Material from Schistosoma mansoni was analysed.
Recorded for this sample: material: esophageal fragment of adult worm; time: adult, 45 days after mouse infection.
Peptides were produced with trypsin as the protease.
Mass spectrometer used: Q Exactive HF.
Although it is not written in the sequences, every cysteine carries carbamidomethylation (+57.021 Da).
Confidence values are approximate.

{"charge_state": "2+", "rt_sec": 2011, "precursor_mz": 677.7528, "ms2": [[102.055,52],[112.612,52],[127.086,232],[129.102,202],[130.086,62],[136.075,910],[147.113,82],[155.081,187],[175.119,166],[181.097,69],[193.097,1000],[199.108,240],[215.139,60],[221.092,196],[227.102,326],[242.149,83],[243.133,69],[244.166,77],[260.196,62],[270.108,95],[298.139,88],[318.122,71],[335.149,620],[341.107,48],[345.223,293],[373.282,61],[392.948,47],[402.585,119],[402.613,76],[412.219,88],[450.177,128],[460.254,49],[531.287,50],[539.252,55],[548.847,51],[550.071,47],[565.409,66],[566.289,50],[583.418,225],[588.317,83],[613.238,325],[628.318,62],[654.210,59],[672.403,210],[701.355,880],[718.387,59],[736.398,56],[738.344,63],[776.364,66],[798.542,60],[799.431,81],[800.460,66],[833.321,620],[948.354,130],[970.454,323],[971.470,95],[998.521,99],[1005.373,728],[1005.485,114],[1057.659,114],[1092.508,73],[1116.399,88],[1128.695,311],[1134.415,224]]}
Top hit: GYEGDGYYDCR
Certainty: very strong, 99%
PTMs: only the fixed ones; Elemental formula: C57H75N15O22S; Theoretical neutral mass: 1353.4932 Da; Cleavages seen: 8 of 10; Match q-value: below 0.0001; Residues whose order the peaks leave open: G1-Y2, G6-Y7
Explained peaks: 102.055: E immonium, 136.075: Y immonium, 175.119: y1, 193.097: a2, 221.092: b2, 318.122: y2-NH3, 335.149: y2, 450.177: y3, 613.238: y4, 833.321: y6, 948.354: y7, 1005.373: y8, 1116.399: y9-H2O, 1134.415: y9
Looks chimeric with: PEASATSKPLLLK, 2+, precursor 677.90. Ions: 147.113: y1, 227.102: b2, 260.196: y2, 298.139: b3, 373.282: y3, 583.418: y5, 798.542: y7, 1057.659: y10, 1128.695: y11